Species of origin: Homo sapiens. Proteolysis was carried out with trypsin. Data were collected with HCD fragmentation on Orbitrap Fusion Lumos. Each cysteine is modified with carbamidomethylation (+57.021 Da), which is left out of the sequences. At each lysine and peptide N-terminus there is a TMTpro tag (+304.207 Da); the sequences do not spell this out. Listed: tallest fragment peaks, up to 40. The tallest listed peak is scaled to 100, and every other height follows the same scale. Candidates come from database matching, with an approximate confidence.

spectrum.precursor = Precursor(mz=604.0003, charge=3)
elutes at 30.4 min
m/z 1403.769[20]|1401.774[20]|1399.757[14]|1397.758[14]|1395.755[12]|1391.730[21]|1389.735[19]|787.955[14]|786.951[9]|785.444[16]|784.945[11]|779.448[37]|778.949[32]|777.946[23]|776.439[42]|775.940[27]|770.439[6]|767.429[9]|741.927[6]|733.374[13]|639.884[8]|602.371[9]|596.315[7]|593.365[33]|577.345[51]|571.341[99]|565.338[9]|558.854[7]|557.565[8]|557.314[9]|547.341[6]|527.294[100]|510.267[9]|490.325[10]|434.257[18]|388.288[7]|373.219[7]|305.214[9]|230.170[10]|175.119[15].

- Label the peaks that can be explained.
  y1 at 175.12, intact tag at 305.21, y3 at 373.22, b1 at 434.26, b3^2+ at 490.33, y5-NH3 at 510.27, y5 at 527.29, b2 at 547.34, b4^2+ at 558.85, prec-H3PO4^3+ at 571.34, b5-H3PO4^2+ at 593.37, y6-H3PO4 at 596.32, y9-H3PO4^2+ at 639.88, y7-H3PO4 at 733.37

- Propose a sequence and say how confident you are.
  EIKHS(+79.97)PGPTR
Certainty: confident

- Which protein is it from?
  Optineurin (OPTN, Q96CV9), residues 194 to 203.

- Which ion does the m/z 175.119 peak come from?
  m/z 175.119 is due to y1, that is, the last residue (R), charge 1+.

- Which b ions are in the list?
  b1, b2, b3 and b4.

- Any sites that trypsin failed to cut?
  The missed-cleavage count is 1, with no cut after K3.